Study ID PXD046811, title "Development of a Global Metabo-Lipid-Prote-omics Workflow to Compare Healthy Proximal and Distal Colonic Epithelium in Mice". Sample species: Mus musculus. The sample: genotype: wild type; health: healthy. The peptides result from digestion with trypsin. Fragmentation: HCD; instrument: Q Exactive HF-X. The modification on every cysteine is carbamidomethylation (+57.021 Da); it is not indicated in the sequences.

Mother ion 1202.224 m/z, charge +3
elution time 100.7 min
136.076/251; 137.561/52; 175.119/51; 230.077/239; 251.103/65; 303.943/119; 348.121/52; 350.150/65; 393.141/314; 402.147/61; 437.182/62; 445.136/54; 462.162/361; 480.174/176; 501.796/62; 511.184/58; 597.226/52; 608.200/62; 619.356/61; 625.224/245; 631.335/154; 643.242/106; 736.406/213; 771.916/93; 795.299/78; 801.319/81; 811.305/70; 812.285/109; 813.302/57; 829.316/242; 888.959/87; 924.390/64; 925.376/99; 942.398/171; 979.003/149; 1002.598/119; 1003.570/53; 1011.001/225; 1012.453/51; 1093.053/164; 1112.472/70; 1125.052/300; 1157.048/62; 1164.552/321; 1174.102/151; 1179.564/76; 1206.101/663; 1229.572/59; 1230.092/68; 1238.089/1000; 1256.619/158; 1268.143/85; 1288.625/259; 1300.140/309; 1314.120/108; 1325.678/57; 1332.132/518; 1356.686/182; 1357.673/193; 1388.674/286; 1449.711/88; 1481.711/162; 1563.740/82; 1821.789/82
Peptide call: NDYSYWLSTPEPMPM(+15.99)SM(+15.99)APISGDNIRPFISR
ID confidence: 95%
Share of listed intensity explained: 80%
Bonds covered: 17 of 30
From protein: Collagen alpha-1(IV) chain (Col4a1, P02463)
Protein positions: 1517-1547
Organism: Mus musculus
Order taken from the database: N1-D2, P10-E11, P12-M13, P14-M15, S16-M17, P19-I20, S21-D23, N24-R26, P27-S30
Labelled peaks:
m/z 175.119: y1
m/z 619.356: y5
m/z 1002.598: y8
m/z 501.796: y8^2
m/z 631.335: y11^2
m/z 736.406: y13^2
m/z 771.916: y14^2
m/z 888.959: y16^2
m/z 1011.001: y18^2
m/z 1125.052: y20^2
m/z 1238.089: y22^2
m/z 1288.625: y23^2
m/z 1332.132: y24^2
m/z 1388.674: y25^2
m/z 1481.711: y26^2
m/z 230.077: b2
m/z 393.141: b3
m/z 480.174: b4
m/z 643.242: b5
m/z 829.316: b6
m/z 942.398: b7
m/z 979.003: y18-CH4SO^2
m/z 1093.053: y20-CH4SO^2
m/z 1206.101: y22-CH4SO^2
m/z 1229.572: y22-NH3^2
m/z 1256.619: y23-CH4SO^2
m/z 1300.140: y24-CH4SO^2
m/z 1356.686: y25-CH4SO^2
m/z 1449.711: y26-CH4SO^2
m/z 462.162: b4-H2O
m/z 625.224: b5-H2O
m/z 811.305: b6-H2O
m/z 812.285: b6-NH3
m/z 924.390: b7-H2O
m/z 925.376: b7-NH3
m/z 1112.472: b9-H2O
m/z 801.319: a6
m/z 251.103: internal-YS
m/z 350.150: internal-YW
m/z 437.182: internal-SYW
m/z 136.076: Imm-Y